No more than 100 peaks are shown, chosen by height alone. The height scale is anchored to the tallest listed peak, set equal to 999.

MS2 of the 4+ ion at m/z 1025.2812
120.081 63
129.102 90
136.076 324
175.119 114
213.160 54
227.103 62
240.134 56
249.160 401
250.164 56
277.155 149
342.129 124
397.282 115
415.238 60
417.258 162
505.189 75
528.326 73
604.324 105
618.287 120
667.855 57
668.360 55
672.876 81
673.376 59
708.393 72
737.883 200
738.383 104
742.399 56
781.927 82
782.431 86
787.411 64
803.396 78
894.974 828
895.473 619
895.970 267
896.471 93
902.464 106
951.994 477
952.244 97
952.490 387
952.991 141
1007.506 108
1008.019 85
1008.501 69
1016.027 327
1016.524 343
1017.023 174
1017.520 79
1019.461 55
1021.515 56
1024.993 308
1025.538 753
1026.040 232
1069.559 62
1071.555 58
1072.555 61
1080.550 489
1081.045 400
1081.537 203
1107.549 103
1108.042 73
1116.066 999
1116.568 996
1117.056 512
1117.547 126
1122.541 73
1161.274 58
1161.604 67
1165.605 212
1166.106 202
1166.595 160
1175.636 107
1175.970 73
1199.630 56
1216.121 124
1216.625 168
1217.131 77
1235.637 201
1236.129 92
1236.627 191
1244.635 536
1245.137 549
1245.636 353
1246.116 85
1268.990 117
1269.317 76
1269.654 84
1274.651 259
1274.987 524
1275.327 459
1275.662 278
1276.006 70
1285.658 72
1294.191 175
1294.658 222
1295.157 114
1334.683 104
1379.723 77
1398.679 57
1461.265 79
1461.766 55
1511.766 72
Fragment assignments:
y19^2+ 1116.066
y19^2+ 13C 1116.568
y15^2+ 894.974
y15^2+ 13C 895.473
y22^2+ 13C 1245.137
y22^2+ 1244.635
y34^3+ 13C 1274.987
y18^2+ 1080.550
y16^2+ 951.994
y34^3+ 13C2 1275.327
a2 249.160
y18^2+ 13C 1081.045
y16^2+ 13C 952.490
y22^2+ 13C2 1245.636
y17^2+ 13C 1016.524
y17^2+ 1016.027
Y immonium 136.076
y34^3+ 13C3 1275.662
y15^2+ 13C2 895.970
y34^3+ 1274.651
y20^2+ 1165.605
y18^2+ 13C2 1081.537
y20^2+ 13C 1166.106
y22-H2O^2+ 1235.637
y22-H2O^2+ 13C2 1236.627
y23^2+ 1294.191
y17^2+ 13C2 1017.023
y21^2+ 13C 1216.625
y3 417.258
b2 277.155
y16^2+ 13C2 952.991
y21^2+ 1216.121
internal PED 342.129
b5 618.287
y1 175.119
y17-NH3^2+ 1007.506
y19-NH3^2+ 1107.549
y15^2+ 13C3 896.471
y22-H2O^2+ 13C 1236.129
y13^2+ 13C 782.431
y13^2+ 781.927
y11^2+ 672.876
y17^2+ 13C3 1017.520
y21^2+ 13C2 1217.131
y19-NH3^2+ 13C 1108.042
y23-NH3^2+ 1285.658
b13 1511.766
y12^2+ 708.393
F immonium 120.081
internal PE 227.103
y11^2+ 13C 673.376
y18-H2O^2+ 1071.555
b12 1398.679
a2 13C 250.164
internal IV 213.160
Interpretation: YLPEDYLGKVYGIVGTVAEQNPEFAPFARDILDNKR, 0.99
Modified residues: none; Elemental formula: C188H285N47O56; Cleavages seen: 17 of 35; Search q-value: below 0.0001; From protein: DNA topoisomerase (Amuc_0898, B2UQJ6); Location: 338-373; Taxon: Akkermansia muciniphila; Precursor neutral mass: 4097.096 Da

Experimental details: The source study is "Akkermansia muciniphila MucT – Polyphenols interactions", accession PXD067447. Biological source: Akkermansia muciniphila ATCC BAA-835. Conditions of this sample: strain: MucT (ATCC BAA-835); material: cells; medium: basal medium; treatment: vehicle control; time: 12 h. Cleavage enzyme: trypsin. Data were collected with HCD fragmentation on Orbitrap Exploris 480.